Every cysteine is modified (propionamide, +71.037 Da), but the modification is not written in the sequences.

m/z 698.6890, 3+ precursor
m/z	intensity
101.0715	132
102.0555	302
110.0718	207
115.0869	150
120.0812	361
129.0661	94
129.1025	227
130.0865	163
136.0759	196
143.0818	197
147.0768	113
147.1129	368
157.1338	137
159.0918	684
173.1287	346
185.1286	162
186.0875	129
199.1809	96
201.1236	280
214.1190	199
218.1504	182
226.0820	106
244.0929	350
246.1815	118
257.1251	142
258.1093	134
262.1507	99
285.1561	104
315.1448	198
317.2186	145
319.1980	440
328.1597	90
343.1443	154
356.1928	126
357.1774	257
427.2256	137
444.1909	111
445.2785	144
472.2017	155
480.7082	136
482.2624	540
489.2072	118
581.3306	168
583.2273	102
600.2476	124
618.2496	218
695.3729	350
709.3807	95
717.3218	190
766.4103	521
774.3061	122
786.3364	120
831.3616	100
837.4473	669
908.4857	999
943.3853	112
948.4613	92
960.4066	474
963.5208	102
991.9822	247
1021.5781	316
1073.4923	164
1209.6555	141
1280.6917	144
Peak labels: 147.11 = y1, 218.15 = y2, 319.20 = y3, 482.26 = y4, 581.33 = y5, 695.37 = y6, 766.41 = y7, 837.45 = y8, 908.49 = y9, 1021.58 = y10, 489.21 = b4, 618.25 = b5, 717.32 = b6, 831.36 = b7, 960.41 = b8, 1073.49 = b9, 129.10 = y1-H2O, 130.09 = y1-NH3, 201.12 = y2-NH3, 343.14 = b3-H2O, 600.25 = b5-H2O, 943.39 = b8-NH3, 147.08 = a2, 115.09 = int. AA-CO, 143.08 = int. AA, 157.13 = int. IA-CO, 185.13 = int. IA, 186.09 = int. AN, 214.12 = int. VN, 226.08 = int. NE-H2O, 244.09 = int. NE, 257.13 = int. AAN, 258.11 = int. QE, 285.16 = int. ANV, 315.14 = int. WQ, 328.16 = int. AAAN, 356.19 = int. AANV, 357.18 = int. QEV, 444.19 = int. WQE, 472.20 = int. EVNE, 101.07 = imm Q, 102.06 = imm E, 136.08 = imm Y, 159.09 = imm W
ID: SSWQEVNELIAAANVYTAK (firm)
Modified residues: none
Molecular formula: C93H144N24O31
Theoretical neutral mass: 2093.0429 Da
Bond coverage: 15 of 18
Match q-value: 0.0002
Observed mass: 2093.045 Da
Order taken from the database: S1-Q4

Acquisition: The digestion used trypsin. The experiment used Q Exactive as its mass spectrometer.